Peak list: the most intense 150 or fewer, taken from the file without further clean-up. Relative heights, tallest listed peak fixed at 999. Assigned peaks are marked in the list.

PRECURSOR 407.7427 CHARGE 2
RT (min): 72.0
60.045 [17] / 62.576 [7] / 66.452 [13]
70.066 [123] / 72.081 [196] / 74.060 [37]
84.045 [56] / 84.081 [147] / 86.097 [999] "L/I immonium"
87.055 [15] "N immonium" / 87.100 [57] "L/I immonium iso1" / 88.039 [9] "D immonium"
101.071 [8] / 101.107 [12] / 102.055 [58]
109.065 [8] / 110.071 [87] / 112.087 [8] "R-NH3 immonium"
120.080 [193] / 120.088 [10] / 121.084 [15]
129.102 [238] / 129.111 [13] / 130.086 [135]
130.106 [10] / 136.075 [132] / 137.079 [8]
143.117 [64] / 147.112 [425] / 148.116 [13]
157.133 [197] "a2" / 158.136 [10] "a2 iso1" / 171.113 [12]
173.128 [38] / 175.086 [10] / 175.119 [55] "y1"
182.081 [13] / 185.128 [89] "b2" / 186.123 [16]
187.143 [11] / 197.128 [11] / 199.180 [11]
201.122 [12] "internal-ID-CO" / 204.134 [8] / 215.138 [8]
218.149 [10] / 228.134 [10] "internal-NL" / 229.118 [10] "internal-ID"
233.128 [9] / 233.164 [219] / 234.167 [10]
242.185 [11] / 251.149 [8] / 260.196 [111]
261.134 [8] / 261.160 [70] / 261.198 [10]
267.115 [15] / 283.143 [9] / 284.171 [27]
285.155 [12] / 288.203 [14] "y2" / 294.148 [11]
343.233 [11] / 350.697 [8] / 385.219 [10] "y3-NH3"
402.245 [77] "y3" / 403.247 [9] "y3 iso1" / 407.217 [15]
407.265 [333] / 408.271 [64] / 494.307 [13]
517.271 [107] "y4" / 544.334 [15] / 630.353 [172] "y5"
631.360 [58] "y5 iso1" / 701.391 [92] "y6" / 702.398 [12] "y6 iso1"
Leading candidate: LAIDNLR - very strong, 99%
Chemical formula: C35H63N11O11
Monoisotopic mass: 813.4709 Da
Precursor mass error: -0.0 ppm
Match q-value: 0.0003
From protein: Tyrosine-protein phosphatase 3 (PTP3, P40048)
Residues: 170-176
Organism: Saccharomyces cerevisiae

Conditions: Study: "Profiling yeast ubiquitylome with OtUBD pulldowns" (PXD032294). Origin (species): Saccharomyces cerevisiae. Recorded for this sample: material: whole cell lysate, affinity pulldown eluate; medium: YPD; time: mid-exponential phase. Proteolysis: trypsin. Data acquired on Q Exactive.